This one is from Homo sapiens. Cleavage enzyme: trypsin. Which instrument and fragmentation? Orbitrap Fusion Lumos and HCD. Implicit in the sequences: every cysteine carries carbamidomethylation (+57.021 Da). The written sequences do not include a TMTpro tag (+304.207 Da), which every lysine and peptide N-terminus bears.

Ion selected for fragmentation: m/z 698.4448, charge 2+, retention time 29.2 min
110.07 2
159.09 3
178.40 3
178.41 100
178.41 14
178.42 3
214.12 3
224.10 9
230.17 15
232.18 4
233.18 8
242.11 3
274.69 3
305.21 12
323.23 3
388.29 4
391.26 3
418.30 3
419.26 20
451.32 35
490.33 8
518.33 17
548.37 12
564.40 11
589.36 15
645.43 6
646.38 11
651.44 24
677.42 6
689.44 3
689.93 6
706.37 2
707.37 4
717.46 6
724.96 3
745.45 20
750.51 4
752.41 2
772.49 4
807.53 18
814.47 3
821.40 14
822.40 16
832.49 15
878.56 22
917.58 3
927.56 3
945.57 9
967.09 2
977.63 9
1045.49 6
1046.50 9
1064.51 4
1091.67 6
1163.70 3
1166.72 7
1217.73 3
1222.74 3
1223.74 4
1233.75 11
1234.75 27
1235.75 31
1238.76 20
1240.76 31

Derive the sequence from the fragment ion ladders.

Precursor m/z = 698.4448, charge = 2+, neutral mass = 1394.875 Da.

y series | from C-terminus | start H2O + H+ (19.018):
y1 451.32: +432.30 = K(+304.21)
y2 564.40: +113.08 = L/I
y3 651.44: +87.04 = S
y4 750.51: +99.07 = V
y5 807.53: +57.02 = G
y6 878.56: +71.03 = A
y7 977.63: +99.07 = V
The gap from the last y ion to the whole peptide (MH+) is 418.25, which corresponds to N with the terminal +304.21

b series (read from the N-terminus; start 1.007, a proton):
b1 419.26: +418.25 = N with the terminal +304.21
b2 518.33: +99.07 = V
b3 589.36: +71.03 = A
b4 646.38: +57.02 = G
b5 745.45: +99.07 = V
b6 832.49: +87.04 = S
b7 945.57: +113.08 = L/I
The last b ion falls 432.30 short of MH+ minus water, which corresponds to K(+304.21)

The match is the peptide NVAGVSLK. Its calculated mass is 1394.874 Da. Note that the steps do not separate L from I.

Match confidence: secure, 99%
Peaks accounted for: [(305.21, "whole tag"), (391.26, "a1"), (419.26, "b1"), (451.32, "y1"), (490.33, "a2"), (518.33, "b2"), (564.40, "y2"), (589.36, "b3"), (646.38, "b4"), (651.44, "y3"), (689.44, "parent-H2O++"), (689.93, "parent-NH3++"), (717.46, "a5"), (745.45, "b5"), (750.51, "y4"), (807.53, "y5"), (814.47, "b6-H2O"), (832.49, "b6"), (878.56, "y6"), (917.58, "a7"), (927.56, "b7-H2O"), (945.57, "b7"), (977.63, "y7")]